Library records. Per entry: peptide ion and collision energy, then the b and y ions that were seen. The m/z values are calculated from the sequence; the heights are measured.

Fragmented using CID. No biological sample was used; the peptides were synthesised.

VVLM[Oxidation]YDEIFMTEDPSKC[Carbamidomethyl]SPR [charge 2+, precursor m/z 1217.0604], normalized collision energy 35
459.264 (I=17) b4
519.234 (I=43) y4
622.327 (I=14) b5
647.329 (I=15) y5
654.290 (I=3) y11 2+
734.361 (I=22) y6
737.354 (I=51) b6
784.366 (I=14) y13 2+
831.414 (I=999) y7
848.887 (I=47) y14 2+
866.396 (I=43) b7
906.401 (I=11) y15 2+
946.441 (I=169) y8
957.947 (I=23) b16 2+
979.480 (I=95) b8
987.932 (I=19) y16 2+
1037.962 (I=37) b17 2+
1075.484 (I=74) y9
1081.478 (I=27) b18 2+
1117.992 (I=69) y18 2+
1126.549 (I=68) b9
1130.005 (I=11) b19 2+
1167.526 (I=41) y19 2+
1176.531 (I=302) y10
1257.589 (I=62) b10
1307.572 (I=165) y11
1358.637 (I=16) b11
1454.640 (I=253) y12
1487.680 (I=8) b12
1567.724 (I=110) y13
1602.707 (I=57) b13
1696.767 (I=85) y14
1786.791 (I=5) b15
1811.794 (I=35) y15
1974.857 (I=23) y16

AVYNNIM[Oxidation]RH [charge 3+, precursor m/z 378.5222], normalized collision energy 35
156.077 (I=5) y1
171.113 (I=78) b2
230.110 (I=1) y3 2+
286.652 (I=2) y4 2+
312.178 (I=1) y2
334.176 (I=2) b3
343.674 (I=3) y5 2+
400.695 (I=23) y6 2+
448.219 (I=1) b4
459.213 (I=7) y3
482.227 (I=999) y7 2+
489.745 (I=2) b8 2+
531.761 (I=38) y8 2+
562.262 (I=3) b5
572.297 (I=1) y4
686.340 (I=1) y5
800.383 (I=1) y6
822.381 (I=1) b7

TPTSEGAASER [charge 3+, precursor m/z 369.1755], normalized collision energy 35
175.119 (I=36) y1
196.100 (I=206) y3 2+
199.108 (I=43) b2
231.619 (I=699) y4 2+
267.138 (I=87) y5 2+
295.648 (I=213) y6 2+
300.155 (I=48) b3
304.162 (I=223) y2
360.170 (I=804) y7 2+
387.187 (I=236) b4
391.194 (I=999) y3
403.686 (I=8) y8 2+
454.209 (I=98) y9 2+
462.231 (I=716) y4
502.736 (I=54) y10 2+
516.230 (I=104) b5
533.268 (I=22) y5
573.251 (I=177) b6
590.289 (I=43) y6
644.289 (I=343) b7
715.326 (I=58) b8

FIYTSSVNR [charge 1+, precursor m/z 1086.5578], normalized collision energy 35
388.230 (I=204) y3
424.223 (I=229) b3
475.262 (I=487) y4
525.271 (I=543) b4
562.294 (I=707) y5
612.303 (I=307) b5
663.342 (I=999) y6
699.335 (I=193) b6
798.403 (I=40) b7
826.405 (I=573) y7
912.446 (I=130) b8
939.489 (I=322) y8

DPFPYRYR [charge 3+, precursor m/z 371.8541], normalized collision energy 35
169.595 (I=1) y2 2+
175.119 (I=5) y1
213.087 (I=73) b2
247.645 (I=3) y3 2+
338.182 (I=6) y2
360.155 (I=548) b3
377.703 (I=657) y5 2+
388.690 (I=1) b6 2+
451.238 (I=999) y6 2+
457.208 (I=2) b4
470.222 (I=1) b7 2+
494.283 (I=1) y3
499.764 (I=44) y7 2+
620.271 (I=1) b5
657.347 (I=1) y4
754.399 (I=1) y5
776.373 (I=1) b6

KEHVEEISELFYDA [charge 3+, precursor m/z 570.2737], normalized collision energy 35
198.106 (I=1) b3 2+
205.082 (I=113) y2
258.145 (I=2) b2
312.161 (I=5) b5 2+
368.145 (I=146) y3
376.682 (I=7) b6 2+
395.204 (I=4) b3
433.224 (I=35) b7 2+
476.740 (I=15) b8 2+
494.272 (I=16) b4
515.214 (I=90) y4
541.262 (I=217) b9 2+
597.804 (I=332) b10 2+
623.315 (I=5) b5
628.298 (I=23) y5
671.338 (I=953) b11 2+
726.338 (I=4) y12 2+
752.870 (I=999) b12 2+
757.340 (I=8) y6
790.859 (I=8) y13 2+
810.383 (I=972) b13 2+
844.372 (I=13) y7
865.441 (I=9) b7
952.473 (I=3) b8
957.456 (I=1) y8
1081.516 (I=4) b9
1086.499 (I=1) y9
1194.600 (I=4) b10
1215.542 (I=1) y10
1341.668 (I=1) b11

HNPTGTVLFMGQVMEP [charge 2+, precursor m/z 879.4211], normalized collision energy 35
252.109 (I=1) b2
349.162 (I=2) b3
376.154 (I=20) y3
450.210 (I=13) b4
475.222 (I=13) y4
484.253 (I=6) b9 2+
507.231 (I=6) b5
549.774 (I=2) b10 2+
578.284 (I=20) b11 2+
603.281 (I=5) y5
608.279 (I=20) b6
642.314 (I=14) b12 2+
660.302 (I=29) y6
691.848 (I=160) b13 2+
707.347 (I=73) b7
757.368 (I=90) b14 2+
791.343 (I=86) y7
820.431 (I=175) b8
821.889 (I=999) b15 2+
938.411 (I=105) y8
967.500 (I=193) b9
1051.495 (I=62) y9
1098.540 (I=209) b10
1150.563 (I=14) y10
1155.562 (I=21) b11
1251.611 (I=11) y11
1283.620 (I=80) b12
1308.633 (I=16) y12
1382.688 (I=129) b13
1409.680 (I=1) y13
1506.733 (I=16) y14
1513.729 (I=119) b14
1642.772 (I=32) b15